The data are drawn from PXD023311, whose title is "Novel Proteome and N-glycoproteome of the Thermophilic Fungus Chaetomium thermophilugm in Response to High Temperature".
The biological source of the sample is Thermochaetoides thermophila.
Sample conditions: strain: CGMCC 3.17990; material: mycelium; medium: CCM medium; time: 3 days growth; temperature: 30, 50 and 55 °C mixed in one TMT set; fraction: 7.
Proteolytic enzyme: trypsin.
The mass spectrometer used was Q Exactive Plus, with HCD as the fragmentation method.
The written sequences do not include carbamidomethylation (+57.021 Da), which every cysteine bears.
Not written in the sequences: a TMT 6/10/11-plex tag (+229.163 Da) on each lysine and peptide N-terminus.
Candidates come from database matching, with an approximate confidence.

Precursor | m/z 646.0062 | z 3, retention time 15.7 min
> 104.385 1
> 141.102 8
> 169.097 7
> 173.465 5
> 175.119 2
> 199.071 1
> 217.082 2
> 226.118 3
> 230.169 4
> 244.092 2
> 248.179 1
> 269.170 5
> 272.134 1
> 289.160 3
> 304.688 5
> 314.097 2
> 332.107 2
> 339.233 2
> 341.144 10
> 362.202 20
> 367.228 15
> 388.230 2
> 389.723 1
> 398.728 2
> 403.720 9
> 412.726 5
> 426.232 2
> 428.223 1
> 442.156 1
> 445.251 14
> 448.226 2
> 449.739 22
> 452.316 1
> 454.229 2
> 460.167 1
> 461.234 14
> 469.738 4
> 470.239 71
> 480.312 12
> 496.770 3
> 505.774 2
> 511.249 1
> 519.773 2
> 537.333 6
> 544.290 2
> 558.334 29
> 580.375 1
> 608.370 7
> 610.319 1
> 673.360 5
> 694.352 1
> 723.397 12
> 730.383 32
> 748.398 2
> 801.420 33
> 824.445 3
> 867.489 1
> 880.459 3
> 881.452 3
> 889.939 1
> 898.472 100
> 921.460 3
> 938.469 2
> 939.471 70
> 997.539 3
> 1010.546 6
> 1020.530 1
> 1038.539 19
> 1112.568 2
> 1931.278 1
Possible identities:
  HIGADTDVPAGDIGVGGR [99%]
Mods: only the fixed ones; Calculated monoisotopic mass: 1935.0013 Da; Mass error: -2.3 ppm; Cleavages seen: 16 of 17; From protein: Glutamate dehydrogenase (CTHT_0027970, G0S7F6); Position in protein: 143-160; Precursor neutral mass: 1934.997 Da; Order taken from the database: none
Annotated peaks:
internal PA-CO	141.102
internal PA	169.097
y(1)	175.119
internal DT-H2O	199.071
internal DT	217.082
internal PAG	226.118
intact tag	230.169
internal GAD	244.092
b(3) 2+	269.170
y(3)-NH3	272.134
y(3)	289.160
b(4) 2+	304.688
internal DTD-H2O	314.097
internal DTD	332.107
a(1)	339.233
internal PAGD	341.144
b(5) 2+	362.202
b(1)	367.228
y(4)	388.230
b(6)-H2O 2+	403.720
b(6) 2+	412.726
y(5)-NH3	428.223
y(5)	445.251
y(10) 2+	449.739
a(2)	452.316
internal PAGDI	454.229
b(7)-H2O 2+	461.234
b(7) 2+	470.239
b(2)	480.312
internal PAGDIG	511.249
b(8) 2+	519.773
b(3)	537.333
y(6)	558.334
a(4)	580.375
b(4)	608.370
y(7)	673.360
b(5)	723.397
y(8)	730.383
y(9)	801.420
b(6)	824.445
y(10)-H2O	880.459
b(17) 2+	881.452
y(10)	898.472
b(7)-H2O	921.460
b(7)	939.471
y(11)	997.539
a(8)	1010.546
b(8)-H2O	1020.530
b(8)	1038.539
y(12)	1112.568